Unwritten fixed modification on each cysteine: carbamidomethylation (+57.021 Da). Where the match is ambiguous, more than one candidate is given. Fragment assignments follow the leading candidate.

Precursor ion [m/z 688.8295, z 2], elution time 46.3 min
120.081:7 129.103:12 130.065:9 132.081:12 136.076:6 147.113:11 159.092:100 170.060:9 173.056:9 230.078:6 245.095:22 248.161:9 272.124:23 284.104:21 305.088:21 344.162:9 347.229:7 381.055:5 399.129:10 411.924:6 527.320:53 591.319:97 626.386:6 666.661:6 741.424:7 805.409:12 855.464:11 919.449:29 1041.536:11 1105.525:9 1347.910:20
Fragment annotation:
y1 147.113
y2 248.161
y3 347.229
y5 591.319
y7 805.409
y8 919.449
y9 1105.525
b2 173.056
b3 272.124
y1-H2O 129.103
y5-CH4SO 527.320
y6-CH4SO 626.386
y9-CH4SO 1041.536
internal ND 230.078
internal PM[+15.9949] 245.095
internal VPM[+15.9949] 344.162
imm. W 159.092
Candidate: DGVWNDVPM[+15.9949]VTK
Chance of being right: 99%
Mods: oxidation on M9; Chemical formula: C60H93N15O20S; Calculated monoisotopic mass: 1375.6442 Da; Precursor mass error: +0.2 ppm; Matched intensity: 74%; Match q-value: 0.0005; Protein's organism: Sordaria macrospora; Neutral mass: 1375.644 Da; Order not fixed by the main ion series: D1-G2, D6-V7, P8-M9

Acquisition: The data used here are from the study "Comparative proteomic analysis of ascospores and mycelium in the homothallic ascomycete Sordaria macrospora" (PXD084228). The specimen is from Sordaria macrospora. Protease used: trypsin. Fragment spectra were generated by HCD and measured on Q Exactive HF.